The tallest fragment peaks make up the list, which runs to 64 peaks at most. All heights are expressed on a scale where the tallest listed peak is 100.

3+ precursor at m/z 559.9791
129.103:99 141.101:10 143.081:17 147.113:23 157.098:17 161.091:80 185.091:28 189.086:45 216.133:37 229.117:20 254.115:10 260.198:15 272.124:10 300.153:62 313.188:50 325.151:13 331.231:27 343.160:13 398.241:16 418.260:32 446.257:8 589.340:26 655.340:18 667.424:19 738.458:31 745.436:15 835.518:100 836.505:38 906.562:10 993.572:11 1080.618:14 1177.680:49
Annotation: 147.113 is y1; 398.241 is y4; 667.424 is y6; 738.458 is y7; 835.518 is y8; 418.260 is y8++; 906.562 is y9; 993.572 is y10; 1080.618 is y11; 1177.680 is y12; 589.340 is y12++; 745.436 is y15++; 189.086 is b2; 129.103 is y1-H2O; 161.091 is a2; 157.098 is int SP-CO; 185.091 is int SP; 216.133 is int SK; 254.115 is int SPS-H2O; 272.124 is int SPS; 313.188 is int PSK; 343.160 is int PSSA
Proposed peptide: TSPSKPSSAPALRPGPK
ID confidence: near certain
PTMs: none
Calculated monoisotopic mass: 1676.9210 Da
Mass error: -3.3 ppm
Explained intensity: 76%
Cleavages seen: 10 of 16
From protein: Microtubule-associated protein 4 (Map4, Q5M7W5)
Organism: Rattus norvegicus
Neutral mass: 1676.915 Da
Residues the ladder does not order: T1-S2, P3-K5, L12-R13, P14-P16

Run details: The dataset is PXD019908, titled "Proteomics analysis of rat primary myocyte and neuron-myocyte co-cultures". In terms of species, the sample is from Rattus norvegicus. Protease used: trypsin. What were the spectra measured on? Q Exactive.